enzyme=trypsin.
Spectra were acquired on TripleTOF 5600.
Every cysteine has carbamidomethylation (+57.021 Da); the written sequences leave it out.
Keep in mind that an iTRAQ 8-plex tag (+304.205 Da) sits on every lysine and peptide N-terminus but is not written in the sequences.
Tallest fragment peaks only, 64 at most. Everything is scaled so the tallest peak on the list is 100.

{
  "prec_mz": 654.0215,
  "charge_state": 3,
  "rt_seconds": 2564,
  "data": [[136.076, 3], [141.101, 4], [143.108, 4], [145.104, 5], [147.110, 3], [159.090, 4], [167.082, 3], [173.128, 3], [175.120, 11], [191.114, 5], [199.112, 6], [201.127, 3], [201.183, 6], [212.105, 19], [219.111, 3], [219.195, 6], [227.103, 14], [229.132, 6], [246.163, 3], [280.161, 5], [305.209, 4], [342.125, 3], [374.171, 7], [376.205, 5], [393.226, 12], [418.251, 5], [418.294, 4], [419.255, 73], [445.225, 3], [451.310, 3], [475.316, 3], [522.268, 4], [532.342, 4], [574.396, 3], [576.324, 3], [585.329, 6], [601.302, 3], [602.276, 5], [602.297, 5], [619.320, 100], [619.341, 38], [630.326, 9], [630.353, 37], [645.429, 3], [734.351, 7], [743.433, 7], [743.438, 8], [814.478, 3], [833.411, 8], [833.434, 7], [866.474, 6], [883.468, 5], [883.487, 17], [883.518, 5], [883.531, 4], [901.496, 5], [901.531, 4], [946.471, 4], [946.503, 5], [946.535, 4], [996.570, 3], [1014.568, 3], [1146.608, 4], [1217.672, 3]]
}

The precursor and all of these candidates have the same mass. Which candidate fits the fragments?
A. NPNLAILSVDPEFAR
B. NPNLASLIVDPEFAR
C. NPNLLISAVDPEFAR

B.

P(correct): 0.99
Fragment ions: 175.120 (y1) | 212.105 (internal PN) | 227.103 (internal PE) | 229.132 (y2-NH3) | 374.171 (internal PEF) | 376.205 (y3-NH3) | 393.226 (y3) | 419.255 (b1) | 522.268 (y4) | 601.302 (y5-H2O) | 602.297 (y5-NH3) | 619.320 (y5) | 630.353 (b3) | 734.351 (y6) | 743.438 (b4) | 814.478 (b5) | 833.411 (y7) | 883.487 (b6-H2O) | 901.496 (b6) | 946.503 (y8) | 996.570 (b7-H2O) | 1146.608 (y10) | 1217.672 (y11)